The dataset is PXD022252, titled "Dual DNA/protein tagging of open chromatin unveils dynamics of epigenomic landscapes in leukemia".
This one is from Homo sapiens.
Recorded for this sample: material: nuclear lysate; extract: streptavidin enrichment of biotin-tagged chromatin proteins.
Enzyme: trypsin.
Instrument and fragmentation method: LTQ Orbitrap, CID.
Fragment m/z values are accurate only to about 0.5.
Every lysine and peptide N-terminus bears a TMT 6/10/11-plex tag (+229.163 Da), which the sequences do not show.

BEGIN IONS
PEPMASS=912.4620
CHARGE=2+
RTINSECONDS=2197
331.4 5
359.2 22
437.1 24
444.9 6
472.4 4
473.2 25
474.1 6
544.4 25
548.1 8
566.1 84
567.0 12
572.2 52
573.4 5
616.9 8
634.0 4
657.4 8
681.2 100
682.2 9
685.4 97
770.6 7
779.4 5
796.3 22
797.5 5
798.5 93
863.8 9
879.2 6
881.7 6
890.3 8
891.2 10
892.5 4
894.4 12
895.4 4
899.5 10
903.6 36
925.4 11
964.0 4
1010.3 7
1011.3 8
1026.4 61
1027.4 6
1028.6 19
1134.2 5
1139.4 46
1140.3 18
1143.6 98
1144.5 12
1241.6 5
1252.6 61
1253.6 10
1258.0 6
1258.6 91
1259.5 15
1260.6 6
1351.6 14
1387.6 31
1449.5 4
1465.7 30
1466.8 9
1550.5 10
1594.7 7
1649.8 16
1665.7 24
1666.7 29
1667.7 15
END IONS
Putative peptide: ENVLITEDDEYVR - 0.99
PTMs: only the fixed ones
Error: -3.1 ppm
Backbone bonds with an ion: 11 of 12
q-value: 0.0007
Protein match: Mitochondrial cardiolipin hydrolase (PLD6, Q8N2A8)
Precursor neutral mass: 1822.909 Da
Fragment assignments: 359.2 (b1) | 437.1 (y3) | 473.2 (b2) | 474.1 (b2 isotope) | 544.4 (a3) | 566.1 (y4) | 567.0 (y4 isotope) | 572.2 (b3) | 573.4 (b3 isotope) | 657.4 (a4) | 681.2 (y5) | 682.2 (y5 isotope) | 685.4 (b4) | 779.4 (y6-NH3) | 796.3 (y6) | 798.5 (b5) | 899.5 (b6) | 903.6 (p-H2O++) | 925.4 (y7) | 1026.4 (y8) | 1027.4 (y8 isotope) | 1028.6 (b7) | 1139.4 (y9) | 1140.3 (y9 isotope) | 1143.6 (b8) | 1144.5 (b8 isotope) | 1241.6 (b9-NH3) | 1252.6 (y10) | 1253.6 (y10 isotope) | 1258.6 (b9) | 1259.5 (b9 isotope) | 1351.6 (y11) | 1387.6 (b10) | 1465.7 (y12) | 1466.8 (y12 isotope) | 1649.8 (b12)